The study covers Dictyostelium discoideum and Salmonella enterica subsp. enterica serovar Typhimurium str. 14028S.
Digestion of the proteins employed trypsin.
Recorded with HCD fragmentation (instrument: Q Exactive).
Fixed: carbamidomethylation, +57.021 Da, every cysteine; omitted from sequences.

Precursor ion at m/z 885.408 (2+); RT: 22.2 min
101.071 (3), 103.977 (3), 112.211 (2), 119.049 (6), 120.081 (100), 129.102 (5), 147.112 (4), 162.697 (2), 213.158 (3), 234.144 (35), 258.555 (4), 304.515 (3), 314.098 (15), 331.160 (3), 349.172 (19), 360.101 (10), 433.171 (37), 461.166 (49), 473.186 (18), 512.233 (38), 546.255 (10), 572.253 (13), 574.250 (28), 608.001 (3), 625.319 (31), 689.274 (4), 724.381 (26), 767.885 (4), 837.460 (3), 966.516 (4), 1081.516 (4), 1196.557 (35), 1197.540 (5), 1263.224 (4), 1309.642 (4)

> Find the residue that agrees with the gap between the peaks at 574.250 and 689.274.
The separation is 115.024, consistent with aspartate (D) at residue mass 115.027.

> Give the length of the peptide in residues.
The peptide has 15 residues.

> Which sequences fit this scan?
[-17.0265]-QSDFIDDEIVIYDSK [very strong]

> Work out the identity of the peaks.
147.112 is y1; 234.144 is y2; 349.172 is y3; 512.233 is y4; 625.319 is y5; 724.381 is y6; 837.460 is y7; 966.516 is y8; 1196.557 is y10; 1309.642 is y11; 314.098 is b3; 461.166 is b4; 574.250 is b5; 689.274 is b6; 129.102 is y1-H2O; 331.160 is y3-H2O; 433.171 is a4; 546.255 is a5; 213.158 is internal-IV; 360.101 is internal-DDE; 473.186 is internal-IDDE; 101.071 is imm Q; 120.081 is imm F

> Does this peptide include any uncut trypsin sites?
None present.

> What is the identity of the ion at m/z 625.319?
The signal at m/z 625.319 corresponds to y5, namely the last 5 residues (IYDSK), charge 1+.

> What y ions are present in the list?
y1, y2, y3, y4, y5, y6, y7, y8, y10 and y11.